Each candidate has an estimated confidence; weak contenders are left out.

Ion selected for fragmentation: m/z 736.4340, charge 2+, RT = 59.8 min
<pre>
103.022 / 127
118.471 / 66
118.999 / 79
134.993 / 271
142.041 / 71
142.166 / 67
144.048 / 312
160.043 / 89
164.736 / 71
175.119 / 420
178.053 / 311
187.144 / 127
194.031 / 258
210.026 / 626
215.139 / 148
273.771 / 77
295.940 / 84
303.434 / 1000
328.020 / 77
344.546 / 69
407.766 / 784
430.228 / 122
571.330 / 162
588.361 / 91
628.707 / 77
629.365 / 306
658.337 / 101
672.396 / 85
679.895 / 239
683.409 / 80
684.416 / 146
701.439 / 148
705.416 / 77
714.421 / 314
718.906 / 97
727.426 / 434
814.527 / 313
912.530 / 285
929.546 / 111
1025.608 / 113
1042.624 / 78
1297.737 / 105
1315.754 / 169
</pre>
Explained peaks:
mz,ion
175.119,y1
588.361,y5
701.439,y6
814.527,y7
407.766,y7(2+)
929.546,y8
1042.624,y9
629.365,y11(2+)
679.895,y12(2+)
215.139,b2
430.228,b4
658.337,b6
1297.737,b12
571.330,y5-NH3
684.416,y6-NH3
912.530,y8-NH3
1025.608,y9-NH3
187.144,a2
727.426,parent-H2O(2+)
ID: ITTNLDIISGLRR
Chance of being right: 99%
Other contenders: none
PTMs: none | Theoretical neutral mass: 1470.8518 Da | Mass error: +1.1 ppm | From protein: Exosome complex component 10 homolog (Dvir\GJ23053, B4M173) | Species: Drosophila virilis | Neutral mass: 1470.853 Da | Order not fixed by the main ion series: T3-N4, S9-R12

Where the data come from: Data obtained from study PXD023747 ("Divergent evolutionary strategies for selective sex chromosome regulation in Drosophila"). Sample source (organism): Drosophila virilis. Conditions of this sample: treatment: FLAG-only control pull-down; extract: anti-FLAG affinity purification, on-bead tryptic digest. Protease for the digest: trypsin. The instrument in this experiment was Q Exactive HF; ions were fragmented by HCD.